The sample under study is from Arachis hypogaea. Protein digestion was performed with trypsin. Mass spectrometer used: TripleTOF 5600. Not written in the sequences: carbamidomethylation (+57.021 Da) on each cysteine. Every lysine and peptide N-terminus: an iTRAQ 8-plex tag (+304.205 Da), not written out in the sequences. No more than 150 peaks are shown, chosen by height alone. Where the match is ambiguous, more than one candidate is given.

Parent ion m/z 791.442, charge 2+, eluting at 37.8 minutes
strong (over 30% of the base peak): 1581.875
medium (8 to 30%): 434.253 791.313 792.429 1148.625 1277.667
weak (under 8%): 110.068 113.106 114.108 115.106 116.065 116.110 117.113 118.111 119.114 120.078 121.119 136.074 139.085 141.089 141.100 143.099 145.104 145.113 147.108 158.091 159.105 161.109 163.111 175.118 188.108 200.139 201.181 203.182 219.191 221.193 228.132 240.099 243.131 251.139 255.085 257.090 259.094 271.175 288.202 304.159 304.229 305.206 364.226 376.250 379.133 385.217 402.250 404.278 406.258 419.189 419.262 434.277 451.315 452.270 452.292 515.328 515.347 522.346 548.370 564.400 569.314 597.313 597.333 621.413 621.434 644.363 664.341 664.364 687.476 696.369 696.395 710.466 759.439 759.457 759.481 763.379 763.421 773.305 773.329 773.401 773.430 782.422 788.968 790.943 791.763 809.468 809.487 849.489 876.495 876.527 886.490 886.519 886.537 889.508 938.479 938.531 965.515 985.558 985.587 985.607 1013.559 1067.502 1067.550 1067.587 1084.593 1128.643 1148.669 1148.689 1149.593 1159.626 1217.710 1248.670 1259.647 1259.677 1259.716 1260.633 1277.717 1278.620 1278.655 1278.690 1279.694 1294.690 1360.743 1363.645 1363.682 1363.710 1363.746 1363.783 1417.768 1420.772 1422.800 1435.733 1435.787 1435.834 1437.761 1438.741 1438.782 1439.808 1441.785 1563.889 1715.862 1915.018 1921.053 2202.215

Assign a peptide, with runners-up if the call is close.
- EYVLEELNIR (0.99)

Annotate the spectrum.
mz,ion
1581.88,p+
1148.63,y9+
1277.67,b8-NH3+
434.25,b1+
116.11,reporter
118.11,reporter
115.11,reporter
886.49,y7+
119.11,reporter
175.12,y1+
113.11,reporter
114.11,reporter
117.11,reporter
597.31,b2+
985.56,y8+
515.33,y4+
644.36,y5+
696.40,b3+
121.12,reporter
136.07,Imm-Y
773.40,y6+
938.53,b5+
1067.55,b6+
809.47,b4+
385.22,y3-NH3+
569.31,a2+
288.20,y2+
402.25,y3+
782.42,p-H2O++
271.18,y2-NH3+
406.26,a1+
1294.69,b8+
158.09,y1-NH3+

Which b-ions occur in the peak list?
b1, b2, b3, b4, b5, b6 and b8.